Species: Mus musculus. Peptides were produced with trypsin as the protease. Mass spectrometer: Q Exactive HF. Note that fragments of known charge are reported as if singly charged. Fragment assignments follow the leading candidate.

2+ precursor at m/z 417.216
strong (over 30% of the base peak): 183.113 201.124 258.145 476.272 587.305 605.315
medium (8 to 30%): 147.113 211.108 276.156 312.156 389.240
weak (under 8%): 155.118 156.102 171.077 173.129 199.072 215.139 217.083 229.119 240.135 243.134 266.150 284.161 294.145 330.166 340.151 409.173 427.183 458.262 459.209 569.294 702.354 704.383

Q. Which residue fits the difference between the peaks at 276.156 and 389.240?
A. The gap comes to 113.084. The residue that fits is leucine or isoleucine (L/I), residue mass 113.084.

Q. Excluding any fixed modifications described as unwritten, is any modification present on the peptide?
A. None.

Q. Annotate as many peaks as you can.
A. 147.113 is y1 +K, 276.156 is y2 +E, 389.240 is y3 +L, 476.272 is y4 +S, 605.315 is y5 +E, 704.383 is y6 +V, 229.119 is b2 +EV, 258.145 is y2-H2O, 458.262 is y4-H2O, 587.305 is y5-H2O, 211.108 is b2-H2O, 340.151 is b3-H2O, 427.183 is b4-H2O, 201.124 is a2, 330.166 is a3, 199.072 is int ES-H2O, 215.139 is int LE-CO, 217.083 is int ES, 243.134 is int LE, 459.209 is int ESLE

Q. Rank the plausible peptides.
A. EVESLEK (prob. 99%)

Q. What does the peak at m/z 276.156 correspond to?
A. The ion observed at m/z 276.156 is y2. It represents the last 2 residues (EK), charge 1+.